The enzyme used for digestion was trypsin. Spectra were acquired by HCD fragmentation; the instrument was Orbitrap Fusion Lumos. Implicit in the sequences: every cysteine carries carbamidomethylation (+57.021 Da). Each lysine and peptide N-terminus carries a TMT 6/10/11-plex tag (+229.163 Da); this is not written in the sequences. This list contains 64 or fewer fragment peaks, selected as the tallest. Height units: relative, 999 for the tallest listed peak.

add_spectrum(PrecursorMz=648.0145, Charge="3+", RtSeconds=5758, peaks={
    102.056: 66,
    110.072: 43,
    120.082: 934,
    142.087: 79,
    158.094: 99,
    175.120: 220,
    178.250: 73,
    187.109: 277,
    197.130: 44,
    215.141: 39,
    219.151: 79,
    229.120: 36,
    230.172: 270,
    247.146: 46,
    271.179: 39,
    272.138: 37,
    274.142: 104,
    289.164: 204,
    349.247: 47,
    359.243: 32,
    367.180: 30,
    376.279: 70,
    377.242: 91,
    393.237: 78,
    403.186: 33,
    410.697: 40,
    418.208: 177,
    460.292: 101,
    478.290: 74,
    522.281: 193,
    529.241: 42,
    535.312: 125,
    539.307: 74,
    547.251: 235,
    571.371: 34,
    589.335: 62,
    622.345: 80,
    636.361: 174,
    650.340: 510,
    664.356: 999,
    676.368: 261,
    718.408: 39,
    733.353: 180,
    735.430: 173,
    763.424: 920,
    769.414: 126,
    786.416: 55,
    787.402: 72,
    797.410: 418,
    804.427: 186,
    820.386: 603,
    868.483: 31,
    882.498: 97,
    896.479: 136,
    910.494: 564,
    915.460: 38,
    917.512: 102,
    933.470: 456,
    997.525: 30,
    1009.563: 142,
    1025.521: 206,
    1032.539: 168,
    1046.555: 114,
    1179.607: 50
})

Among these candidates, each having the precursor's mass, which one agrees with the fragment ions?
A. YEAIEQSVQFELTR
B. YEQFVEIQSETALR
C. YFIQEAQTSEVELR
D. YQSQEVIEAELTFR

B, peptide YEQFVEIQSETALR.

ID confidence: confident, 99%
What each peak is: y1+ at 175.12; y3+ at 359.24; y4+ at 460.29; y5+ at 589.34; y6+ at 676.37; y7+ at 804.43; y8+ at 917.51; y9+ at 1046.56; b1+ at 393.24; b2+ at 522.28; b3+ at 650.34; b4+ at 797.41; b5+ at 896.48; b6+ at 1025.52; y1-NH3+ at 158.09; y2-NH3+ at 271.18; y7-H2O+ at 786.42; y7-NH3+ at 787.40; a3+ at 622.35; a4+ at 769.41; a5+ at 868.48; a6+ at 997.53; Imm-E at 102.06; Imm-F at 120.08; whole tag at 230.17